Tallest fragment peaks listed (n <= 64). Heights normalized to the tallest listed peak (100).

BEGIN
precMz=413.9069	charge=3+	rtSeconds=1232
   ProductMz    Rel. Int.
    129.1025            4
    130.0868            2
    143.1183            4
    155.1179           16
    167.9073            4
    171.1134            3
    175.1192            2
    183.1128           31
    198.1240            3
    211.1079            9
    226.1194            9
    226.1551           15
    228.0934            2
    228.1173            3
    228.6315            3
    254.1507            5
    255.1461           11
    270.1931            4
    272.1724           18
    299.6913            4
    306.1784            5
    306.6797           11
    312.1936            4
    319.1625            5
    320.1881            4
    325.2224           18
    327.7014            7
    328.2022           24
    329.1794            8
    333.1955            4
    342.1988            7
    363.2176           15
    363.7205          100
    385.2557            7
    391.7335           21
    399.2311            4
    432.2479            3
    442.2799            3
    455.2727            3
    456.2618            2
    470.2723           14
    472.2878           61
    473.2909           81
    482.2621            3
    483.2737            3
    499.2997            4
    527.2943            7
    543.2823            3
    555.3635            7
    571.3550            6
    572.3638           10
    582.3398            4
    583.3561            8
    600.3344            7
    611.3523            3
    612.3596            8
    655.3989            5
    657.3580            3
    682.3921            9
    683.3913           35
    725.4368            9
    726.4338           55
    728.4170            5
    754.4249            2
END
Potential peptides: {"RIEAIPQID[Carbamidomethyl]K": 0.40}
Neutral mass: 1238.699 Da
Marked peaks: 319.1625 [y2], 432.2479 [y3], 657.3580 [y5], 329.1794 [y5²⁺], 270.1931 [b2], 399.2311 [b3], 470.2723 [b4], 583.3561 [b5], 129.1025 [y1-H2O], 130.0868 [y1-NH3], 543.2823 [y4-NH3], 442.2799 [a4], 555.3635 [a5]

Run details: Source species: Homo sapiens. Sample conditions: treatment: GSK3 beta kinase. enzyme=trypsin. Spectra from Orbitrap Exploris 480, fragmentation method HCD.